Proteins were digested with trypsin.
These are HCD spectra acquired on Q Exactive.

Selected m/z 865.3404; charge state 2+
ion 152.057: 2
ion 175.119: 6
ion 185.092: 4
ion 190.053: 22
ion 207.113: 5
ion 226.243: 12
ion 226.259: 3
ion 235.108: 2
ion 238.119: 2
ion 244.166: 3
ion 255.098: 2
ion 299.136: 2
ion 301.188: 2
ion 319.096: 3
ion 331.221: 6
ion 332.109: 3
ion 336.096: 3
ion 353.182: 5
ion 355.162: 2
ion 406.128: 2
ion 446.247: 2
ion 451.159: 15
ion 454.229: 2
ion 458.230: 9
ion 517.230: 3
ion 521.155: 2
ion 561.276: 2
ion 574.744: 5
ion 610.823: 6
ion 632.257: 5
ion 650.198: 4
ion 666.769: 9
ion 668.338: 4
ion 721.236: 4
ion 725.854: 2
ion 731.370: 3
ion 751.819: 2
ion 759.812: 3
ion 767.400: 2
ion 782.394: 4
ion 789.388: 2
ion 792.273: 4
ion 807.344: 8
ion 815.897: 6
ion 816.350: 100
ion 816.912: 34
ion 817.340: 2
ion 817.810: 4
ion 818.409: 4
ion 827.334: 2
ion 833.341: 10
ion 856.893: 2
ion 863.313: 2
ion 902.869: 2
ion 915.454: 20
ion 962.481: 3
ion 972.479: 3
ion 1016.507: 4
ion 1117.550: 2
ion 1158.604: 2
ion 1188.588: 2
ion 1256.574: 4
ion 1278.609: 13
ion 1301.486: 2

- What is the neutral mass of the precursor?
  1728.666 Da, calculated as (m/z − 1.00728) × 2.

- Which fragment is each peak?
  175.119 (y(1) +R), 331.221 (y(2) +R), 446.247 (y(3) +D), 561.276 (y(4) +D), 789.388 (y(6) +ID), 517.230 (y(8)²⁺ +ED), 574.744 (y(9)²⁺ +D), 632.257 (y(10)²⁺ +D), 666.769 (y(11)-H3PO4²⁺), 759.812 (y(12)-H3PO4²⁺), 1301.486 (b(11)-H3PO4), 816.350 (parent-H3PO4²⁺)

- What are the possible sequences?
  IWS[Phospho]DDEDIDDDRR - 99%